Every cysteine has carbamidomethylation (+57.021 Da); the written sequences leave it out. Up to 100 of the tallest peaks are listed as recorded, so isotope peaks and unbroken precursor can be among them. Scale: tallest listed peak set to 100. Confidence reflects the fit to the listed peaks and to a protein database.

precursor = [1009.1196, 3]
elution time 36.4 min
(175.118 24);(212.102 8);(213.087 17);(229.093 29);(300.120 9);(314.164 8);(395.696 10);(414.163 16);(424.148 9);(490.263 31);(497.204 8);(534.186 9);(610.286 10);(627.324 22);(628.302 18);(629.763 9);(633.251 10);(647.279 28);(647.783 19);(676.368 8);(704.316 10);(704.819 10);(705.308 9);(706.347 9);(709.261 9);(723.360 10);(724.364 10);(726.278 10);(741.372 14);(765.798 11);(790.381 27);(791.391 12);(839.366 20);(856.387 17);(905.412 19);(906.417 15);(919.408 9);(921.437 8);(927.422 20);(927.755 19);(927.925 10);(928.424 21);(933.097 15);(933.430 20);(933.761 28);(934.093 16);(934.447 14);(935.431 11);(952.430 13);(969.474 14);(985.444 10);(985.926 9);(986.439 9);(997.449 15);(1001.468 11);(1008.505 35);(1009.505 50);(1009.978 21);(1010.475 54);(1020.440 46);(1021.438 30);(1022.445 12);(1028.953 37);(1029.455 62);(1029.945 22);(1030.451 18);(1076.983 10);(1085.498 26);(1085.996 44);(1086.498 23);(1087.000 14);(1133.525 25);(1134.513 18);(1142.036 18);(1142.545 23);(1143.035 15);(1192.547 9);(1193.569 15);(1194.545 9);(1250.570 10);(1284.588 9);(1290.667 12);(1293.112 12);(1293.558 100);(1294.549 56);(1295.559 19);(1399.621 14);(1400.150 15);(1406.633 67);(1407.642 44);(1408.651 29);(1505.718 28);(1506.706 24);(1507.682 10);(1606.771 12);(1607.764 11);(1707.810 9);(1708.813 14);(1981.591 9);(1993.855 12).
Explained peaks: 175.118 = y1 +R, 490.263 = y4 +SLD, 627.324 = y5 +H, 314.164 = y5(2+), 790.381 = y6 +Y, 395.696 = y6(2+), 905.412 = y7 +D, 1020.440 = y8 +D, 1133.525 = y9 +L, 1293.558 = y10 +C, 647.279 = y10(2+), 1406.633 = y11 +I, 1505.718 = y12 +V, 1606.771 = y13 +T, 1707.810 = y14 +T, 985.444 = y16(2+) +DM(ox), 1028.953 = y17(2+) +S, 1085.498 = y18(2+) +I, 1142.036 = y19(2+) +L, 1192.547 = y20(2+) +T, 1293.112 = y22(2+) +SN, 933.097 = y24(3+) +PD, 229.093 = b3 +GGN, 856.387 = b9, 969.474 = b10 +I, 610.286 = y5-17, 919.408 = y15-17(2+), 1076.983 = y18-17(2+), 1284.588 = y22-17(2+), 424.148 = b5-17, 726.278 = b8-17, 839.366 = b9-17, 952.430 = b10-17, 212.102 = int. NP, 213.087 = int. PD, 300.120 = int. PDS, 414.163 = int. NPDS, 647.783 = y10(2+) isotope, 791.391 = y6 isotope, 906.417 = y7 isotope, 933.430 = y24(3+) isotope, 933.761 = y24(3+) 2nd isotope, 934.093 = y24(3+) 3rd isotope, 1021.438 = y8 isotope, 1022.445 = y8 2nd isotope, 1029.455 = y17(2+) isotope, 1085.996 = y18(2+) isotope, 1086.498 = y18(2+) 2nd isotope, 1087.000 = y18(2+) 3rd isotope, 1142.545 = y19(2+) isotope, 1407.642 = y11 isotope, 1408.651 = y11 2nd isotope, 1607.764 = y13 isotope, 1708.813 = y14 isotope
Top hit: GGNPDSNTLISDM(ox)TTVICLDDYHSLDR
Confidence: 99%
Explained intensity: 62% | Bonds covered: 19 of 26 | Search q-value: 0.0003 | Order not shown by the fragments: G1-N3, P4-D5, S6-N7, D12-M13, S24-D26

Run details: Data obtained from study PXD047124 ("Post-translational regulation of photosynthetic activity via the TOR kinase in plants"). Species sampled: Nicotiana benthamiana. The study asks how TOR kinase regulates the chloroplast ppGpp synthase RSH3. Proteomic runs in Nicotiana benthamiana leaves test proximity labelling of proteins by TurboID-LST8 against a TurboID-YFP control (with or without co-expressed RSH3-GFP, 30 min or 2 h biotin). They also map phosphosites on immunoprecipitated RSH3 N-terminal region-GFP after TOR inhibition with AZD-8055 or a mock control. Recorded for this sample: material: leaf; treatment: biotin labelling; time: 30 min; extract: streptavidin enrichment of biotinylated proteins. For digestion, trypsin was used. Instrument and fragmentation method: Q Exactive, HCD.